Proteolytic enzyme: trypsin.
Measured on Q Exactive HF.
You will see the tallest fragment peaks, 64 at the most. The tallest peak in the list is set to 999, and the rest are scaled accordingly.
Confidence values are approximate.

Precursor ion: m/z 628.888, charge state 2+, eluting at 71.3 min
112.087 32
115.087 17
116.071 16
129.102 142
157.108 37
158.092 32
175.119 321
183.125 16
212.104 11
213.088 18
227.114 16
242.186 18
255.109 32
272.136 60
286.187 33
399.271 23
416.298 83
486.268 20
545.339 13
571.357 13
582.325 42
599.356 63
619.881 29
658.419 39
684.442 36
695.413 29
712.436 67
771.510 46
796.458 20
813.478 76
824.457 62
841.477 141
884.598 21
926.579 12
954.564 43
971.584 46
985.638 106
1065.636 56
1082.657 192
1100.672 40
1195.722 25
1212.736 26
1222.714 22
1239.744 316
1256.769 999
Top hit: RDTLLLELKR, probability 99%
Elemental formula: C55H101N17O16
Calculated monoisotopic mass: 1255.7612 Da
Share of listed intensity explained: 80%
Backbone bonds with an ion: 9 of 9
Stretches of unproven order: none
Interpreted peaks:
112.087 32 imm(R-17)
115.087 17 ?
116.071 16 ?
129.102 142 ?
157.108 37 y1-18
158.092 32 y1-17
175.119 321 y1
183.125 16 ?
212.104 11 ?
213.088 18 ?
227.114 16 ?
242.186 18 internal LK
255.109 32 b2-17
272.136 60 b2
286.187 33 y2-17
399.271 23 y3-17
416.298 83 y3
486.268 20 b4
545.339 13 y4
571.357 13 a5
582.325 42 b5-17
599.356 63 b5
619.881 29 precursor-18^2+
658.419 39 y5
684.442 36 a6
695.413 29 b6-17
712.436 67 b6
771.510 46 y6
796.458 20 ?
813.478 76 a7
824.457 62 b7-17
841.477 141 b7
884.598 21 y7
926.579 12 ?
954.564 43 b8
971.584 46 ?
985.638 106 y8
1065.636 56 b9-17
1082.657 192 b9
1100.672 40 y9
1195.722 25 ?
1212.736 26 ?
1222.714 22 ?
1239.744 316 ?
1256.769 999 precursor